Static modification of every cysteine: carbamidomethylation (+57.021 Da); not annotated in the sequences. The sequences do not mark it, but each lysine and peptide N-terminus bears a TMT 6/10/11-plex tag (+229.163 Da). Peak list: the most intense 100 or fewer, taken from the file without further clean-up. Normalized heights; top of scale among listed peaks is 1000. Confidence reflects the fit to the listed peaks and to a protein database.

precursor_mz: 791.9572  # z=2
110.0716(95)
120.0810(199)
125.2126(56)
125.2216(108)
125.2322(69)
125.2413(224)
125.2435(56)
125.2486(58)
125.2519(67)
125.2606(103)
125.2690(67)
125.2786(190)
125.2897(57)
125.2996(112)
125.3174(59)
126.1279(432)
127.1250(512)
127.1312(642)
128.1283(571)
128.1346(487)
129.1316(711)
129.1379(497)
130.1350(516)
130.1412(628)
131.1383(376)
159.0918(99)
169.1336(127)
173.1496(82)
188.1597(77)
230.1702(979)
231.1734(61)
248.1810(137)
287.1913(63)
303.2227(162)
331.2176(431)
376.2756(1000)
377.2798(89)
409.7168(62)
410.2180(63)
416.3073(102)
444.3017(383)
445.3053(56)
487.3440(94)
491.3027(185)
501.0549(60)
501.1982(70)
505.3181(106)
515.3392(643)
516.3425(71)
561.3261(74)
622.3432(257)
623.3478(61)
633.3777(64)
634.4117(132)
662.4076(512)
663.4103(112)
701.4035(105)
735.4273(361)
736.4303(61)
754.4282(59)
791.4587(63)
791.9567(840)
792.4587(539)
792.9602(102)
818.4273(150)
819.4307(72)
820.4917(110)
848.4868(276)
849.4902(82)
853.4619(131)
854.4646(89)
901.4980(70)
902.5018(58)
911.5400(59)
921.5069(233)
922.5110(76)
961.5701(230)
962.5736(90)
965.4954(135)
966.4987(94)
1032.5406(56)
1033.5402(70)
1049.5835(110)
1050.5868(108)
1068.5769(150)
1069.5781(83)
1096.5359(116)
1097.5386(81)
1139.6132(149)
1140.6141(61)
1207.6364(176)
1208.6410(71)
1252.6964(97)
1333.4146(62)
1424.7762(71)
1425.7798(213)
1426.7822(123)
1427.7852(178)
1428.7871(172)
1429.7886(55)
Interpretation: TLAFWLMDK (confident)
Matched intensity: 75%
Cleavages seen: 8 of 8
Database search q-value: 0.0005
Protein: 1,4-alpha-glucan branching enzyme (gbe1b, A0A8C5FTA8)
Neutral mass: 1581.900 Da
Assigned peaks: y1 at 376.2756 | y2 at 491.3027 | y3 at 622.3432 | y4 at 735.4273 | y5 at 921.5069 | y6 at 1068.5769 | y7 at 1139.6132 | y8 at 1252.6964 | b1 at 331.2176 | b2 at 444.3017 | b3 at 515.3392 | b4 at 662.4076 | b5 at 848.4868 | b6 at 961.5701 | b8 at 1207.6364 | a1 at 303.2227 | a2 at 416.3073 | a3 at 487.3440 | a4 at 634.4117 | a5 at 820.4917 | p 2+ at 791.9567 | F immonium at 120.0810 | W immonium at 159.0918 | cleaved tag at 230.1702 | tag reporter at 126.1279 | tag reporter at 127.1250 | tag reporter at 127.1312 | tag reporter at 128.1283 | tag reporter at 128.1346 | tag reporter at 129.1316 | tag reporter at 129.1379 | tag reporter at 130.1350 | tag reporter at 130.1412 | tag reporter at 131.1383 | cleaved tag 13C at 231.1734 | y1 13C at 377.2798 | b2 13C at 445.3053 | b3 13C at 516.3425 | y3 13C at 623.3478 | b4 13C at 663.4103 | y4 13C at 736.4303 | p 2+ 13C at 792.4587 | p 2+ 13C2 at 792.9602 | b5 13C at 849.4902 | y5 13C at 922.5110 | b6 13C at 962.5736 | y6 13C at 1069.5781 | y7 13C at 1140.6141 | b8 13C at 1208.6410

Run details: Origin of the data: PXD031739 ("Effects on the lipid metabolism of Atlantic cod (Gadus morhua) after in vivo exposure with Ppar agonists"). Species of origin: Gadus morhua. The sample: material: liver. Protease used: trypsin. Instrument: Q Exactive (fragmentation by HCD).